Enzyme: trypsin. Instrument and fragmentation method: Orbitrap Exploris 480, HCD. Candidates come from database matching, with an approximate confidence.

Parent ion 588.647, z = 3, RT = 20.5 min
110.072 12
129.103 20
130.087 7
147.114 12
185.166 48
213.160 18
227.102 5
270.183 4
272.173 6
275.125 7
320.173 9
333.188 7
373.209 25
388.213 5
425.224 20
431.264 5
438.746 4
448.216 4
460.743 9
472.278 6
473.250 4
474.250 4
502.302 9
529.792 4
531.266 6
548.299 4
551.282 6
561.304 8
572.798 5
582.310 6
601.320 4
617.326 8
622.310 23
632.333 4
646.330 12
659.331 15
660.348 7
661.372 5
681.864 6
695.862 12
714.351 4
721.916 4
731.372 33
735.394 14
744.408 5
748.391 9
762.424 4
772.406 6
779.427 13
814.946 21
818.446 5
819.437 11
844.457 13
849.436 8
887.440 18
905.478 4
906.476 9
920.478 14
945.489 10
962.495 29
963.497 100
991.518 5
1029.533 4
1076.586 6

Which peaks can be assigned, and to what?
110.07 [immonium H], 129.10 [y1-H2O], 130.09 [y1-NH3], 147.11 [y1], 275.13 [b2], 388.21 [b3], 425.22 [b7++], 431.26 [y4], 460.74 [b8++], 502.30 [y5], 551.28 [b4], 617.33 [y6], 622.31 [b5], 714.35 [y7-NH3], 731.37 [y7], 735.39 [b6], 844.46 [y8], 849.44 [b7], 920.48 [b8], 1029.53 [y10]

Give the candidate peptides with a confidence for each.
HHIYAINAINDAGNIK - secure
Apparently also in the isolation window: RYPGGQLDKFEVPEK [z=3] - 320.17 [b2], 373.21 [y3], 472.28 [y4], 474.25 [b4], 531.27 [b5], 601.32 [y5], 659.33 [b6], 748.39 [y6], 887.44 [b8], 991.52 [y8]